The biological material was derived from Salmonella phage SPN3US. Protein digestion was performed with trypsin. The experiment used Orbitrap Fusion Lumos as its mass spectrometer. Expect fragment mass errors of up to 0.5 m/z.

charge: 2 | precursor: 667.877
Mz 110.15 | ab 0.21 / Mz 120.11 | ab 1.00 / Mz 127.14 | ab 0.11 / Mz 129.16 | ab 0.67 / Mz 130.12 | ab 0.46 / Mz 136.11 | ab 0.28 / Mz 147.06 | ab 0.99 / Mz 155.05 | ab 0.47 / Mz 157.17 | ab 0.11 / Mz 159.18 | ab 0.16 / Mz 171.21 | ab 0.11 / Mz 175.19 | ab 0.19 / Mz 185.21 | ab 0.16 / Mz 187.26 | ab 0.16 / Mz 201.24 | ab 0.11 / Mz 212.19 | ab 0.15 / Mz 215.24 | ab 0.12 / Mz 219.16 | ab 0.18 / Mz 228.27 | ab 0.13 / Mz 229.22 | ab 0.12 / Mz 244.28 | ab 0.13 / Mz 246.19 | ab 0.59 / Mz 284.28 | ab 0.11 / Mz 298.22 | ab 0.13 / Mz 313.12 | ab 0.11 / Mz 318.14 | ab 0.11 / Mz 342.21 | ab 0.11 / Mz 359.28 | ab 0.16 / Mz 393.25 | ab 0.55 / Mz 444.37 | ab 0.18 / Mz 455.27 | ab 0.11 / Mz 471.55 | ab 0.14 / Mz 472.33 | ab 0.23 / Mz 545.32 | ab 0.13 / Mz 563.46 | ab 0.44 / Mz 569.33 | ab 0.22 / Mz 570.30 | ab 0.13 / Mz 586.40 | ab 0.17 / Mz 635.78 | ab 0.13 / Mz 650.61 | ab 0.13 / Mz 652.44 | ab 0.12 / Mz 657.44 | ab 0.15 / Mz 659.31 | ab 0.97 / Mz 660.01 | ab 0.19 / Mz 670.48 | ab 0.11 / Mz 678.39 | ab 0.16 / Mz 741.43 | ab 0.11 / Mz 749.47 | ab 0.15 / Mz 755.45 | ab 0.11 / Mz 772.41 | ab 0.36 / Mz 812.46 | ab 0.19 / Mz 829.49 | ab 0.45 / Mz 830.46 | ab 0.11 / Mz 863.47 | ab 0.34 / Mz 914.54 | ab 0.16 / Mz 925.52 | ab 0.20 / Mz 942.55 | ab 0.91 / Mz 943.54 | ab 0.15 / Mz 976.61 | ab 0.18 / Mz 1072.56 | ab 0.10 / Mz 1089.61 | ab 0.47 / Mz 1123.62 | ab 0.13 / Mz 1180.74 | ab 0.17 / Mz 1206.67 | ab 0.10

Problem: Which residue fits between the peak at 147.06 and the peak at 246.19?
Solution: The step is 99.13; valine (V) has residue mass 99.07 and matches it.

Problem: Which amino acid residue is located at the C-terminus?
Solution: K, lysine.

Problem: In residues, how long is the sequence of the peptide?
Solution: Residues: 12.

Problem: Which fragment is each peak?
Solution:
- 147.06: y1 +K
- 246.19: y2 +V
- 393.25: y3 +F
- 563.46: y5 +GI
- 678.39: y6 +D
- 749.47: y7 +A
- 863.47: y8 +N
- 976.61: y9 +L
- 1123.62: y10 +F
- 1180.74: y11 +G
- 155.05: b1 +[+26.0157]-K
- 212.19: b2 +G
- 359.28: b3 +F
- 472.33: b4 +L
- 586.40: b5 +N
- 657.44: b6 +A
- 772.41: b7 +D
- 829.49: b8 +G
- 942.55: b9 +I
- 1089.61: b10 +F
- 129.16: y1-H2O
- 228.27: y2-H2O
- 342.21: b3-NH3
- 455.27: b4-NH3
- 569.33: b5-NH3
- 755.45: b7-NH3
- 812.46: b8-NH3
- 925.52: b9-NH3
- 1072.56: b10-NH3
- 127.14: a1
- 444.37: a4
- 914.54: a9
- 545.32: y5-H2O or b10++
- 659.31: p-H2O++
- 120.11: F immonium
- 830.46: b8 iso1
- 943.54: b9 iso1

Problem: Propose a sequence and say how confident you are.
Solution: [+26.0157]-KGFLNADGIFVK (good, 85%)

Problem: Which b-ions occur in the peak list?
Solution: b1, b2, b3, b4, b5, b6, b7, b8, b9 and b10.

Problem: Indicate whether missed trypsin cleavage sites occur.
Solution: Yes, 1; the enzyme did not cut after K1.

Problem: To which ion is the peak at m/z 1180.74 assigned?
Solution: m/z: 1180.74 | Ion: y11 | Description: the last 11 residues (GFLNADGIFVK), charge 1+

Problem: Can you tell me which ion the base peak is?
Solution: Ion: F immonium. m/z: 120.11. Corresponds to the immonium ion of phenylalanine.